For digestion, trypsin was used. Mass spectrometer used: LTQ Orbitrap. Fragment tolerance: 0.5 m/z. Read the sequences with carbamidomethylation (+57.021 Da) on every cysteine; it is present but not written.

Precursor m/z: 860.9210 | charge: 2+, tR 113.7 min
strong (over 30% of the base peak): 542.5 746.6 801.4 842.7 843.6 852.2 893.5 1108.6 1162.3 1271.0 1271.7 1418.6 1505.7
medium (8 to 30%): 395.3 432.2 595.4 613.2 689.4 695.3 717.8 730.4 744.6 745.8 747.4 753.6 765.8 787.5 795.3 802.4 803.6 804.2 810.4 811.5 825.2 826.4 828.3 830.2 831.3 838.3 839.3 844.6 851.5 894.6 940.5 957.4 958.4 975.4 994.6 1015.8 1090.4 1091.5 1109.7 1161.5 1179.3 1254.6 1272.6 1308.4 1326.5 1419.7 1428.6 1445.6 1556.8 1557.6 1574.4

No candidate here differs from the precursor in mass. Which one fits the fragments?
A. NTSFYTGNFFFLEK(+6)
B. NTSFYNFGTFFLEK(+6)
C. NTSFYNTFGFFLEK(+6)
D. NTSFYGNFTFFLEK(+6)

C

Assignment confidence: 0.99
Fragment annotation:
  395.3 y3
  432.2 b4-H2O
  542.5 y4
  613.2 b5
  689.4 y5
  746.6 y6
  747.4 y6 13C
  753.6 y12^2
  810.4 b7-H2O
  828.3 b7
  852.2 p-H2O^2
  893.5 y7
  894.6 y7 13C
  957.4 b8-H2O
  975.4 b8
  994.6 y8
  1108.6 y9
  1109.7 y9 13C
  1161.5 b10-H2O
  1271.7 y10
  1272.6 y10 13C
  1326.5 b11
  1418.6 y11
  1419.7 y11 13C
  1505.7 y12